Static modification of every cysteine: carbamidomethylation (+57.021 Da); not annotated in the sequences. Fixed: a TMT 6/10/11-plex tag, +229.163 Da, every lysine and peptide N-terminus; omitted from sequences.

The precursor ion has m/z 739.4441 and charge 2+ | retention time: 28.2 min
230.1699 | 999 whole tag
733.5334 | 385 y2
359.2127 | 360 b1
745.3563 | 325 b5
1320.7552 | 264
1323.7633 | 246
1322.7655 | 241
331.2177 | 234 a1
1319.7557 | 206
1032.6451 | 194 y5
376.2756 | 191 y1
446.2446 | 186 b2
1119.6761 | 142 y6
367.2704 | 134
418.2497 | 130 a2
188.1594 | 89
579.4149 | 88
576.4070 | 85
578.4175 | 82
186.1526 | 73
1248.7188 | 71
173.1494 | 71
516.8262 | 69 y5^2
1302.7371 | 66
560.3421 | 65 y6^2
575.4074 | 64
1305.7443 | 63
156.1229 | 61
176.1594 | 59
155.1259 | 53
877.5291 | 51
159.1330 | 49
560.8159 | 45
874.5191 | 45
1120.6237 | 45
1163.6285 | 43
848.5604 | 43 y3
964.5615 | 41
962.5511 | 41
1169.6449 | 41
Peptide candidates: {"ESPSDKK": "confident"}
Molecular formula: C56[13C]12H115N12[15N]3O20
Calculated monoisotopic mass: 1476.8756 Da
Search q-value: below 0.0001
Residues whose order the peaks leave open: P3-S4

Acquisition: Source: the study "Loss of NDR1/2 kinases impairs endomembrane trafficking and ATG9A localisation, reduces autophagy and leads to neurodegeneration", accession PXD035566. Taxonomy: Mus musculus. Sample details: strain: C57BL/6J background; material: hippocampus; time: postnatal day 20; extract: total proteome (phospho-enrichment flow-through), high-pH reversed-phase fraction; tmt mix: 5 control and 5 Ndr1/2 double knockout hippocampi; fraction: high-pH fraction 4. Protease: trypsin. Mass spectrometer: Orbitrap Eclipse. Fragmentation method: HCD.